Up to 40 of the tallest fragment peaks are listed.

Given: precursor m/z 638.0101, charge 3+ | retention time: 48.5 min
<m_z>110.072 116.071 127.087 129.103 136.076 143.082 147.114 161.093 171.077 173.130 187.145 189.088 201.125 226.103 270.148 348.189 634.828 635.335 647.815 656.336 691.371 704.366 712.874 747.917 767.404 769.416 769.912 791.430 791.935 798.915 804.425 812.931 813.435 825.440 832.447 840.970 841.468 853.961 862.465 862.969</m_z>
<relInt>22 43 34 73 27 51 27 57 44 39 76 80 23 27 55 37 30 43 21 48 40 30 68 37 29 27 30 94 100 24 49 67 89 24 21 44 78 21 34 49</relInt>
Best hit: STVSLIWTRPK[Carbamyl]HDGGSK (prob. 30%)
Measured neutral mass: 1911.008 Da
Interpreted peaks:
immonium H	110.07
y1-H2O+	129.10
y1+	147.11
a2+	161.09
b2-H2O+	171.08
b2+	189.09
b3-H2O+	270.15
y4+	348.19
y11-NH3++	647.82
y11++	656.34
y12-NH3++	704.37
y12++	712.87
y13++	769.42
y13++ 13C	769.91
y14-NH3++	804.43
y14++	812.93
y14++ 13C	813.44
y15-NH3++	853.96
y15++	862.47
y15++ 13C	862.97

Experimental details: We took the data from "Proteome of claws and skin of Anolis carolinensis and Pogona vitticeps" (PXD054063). The study's record names Anolis carolinensis and Pogona vitticeps. The study tests whether genes linked to claws (hair keratin homologs and epidermal differentiation complex genes EDYM1 and EDCCs) are expressed as proteins in lizard claws. Claws or claw-bearing toes and skin of the green anole and bearded dragon were compared by shotgun proteomics. Sample conditions: material: back skin. Peptides were generated by digestion with trypsin. For these measurements the instrument was Orbitrap Exploris 480 and fragmentation was done by HCD.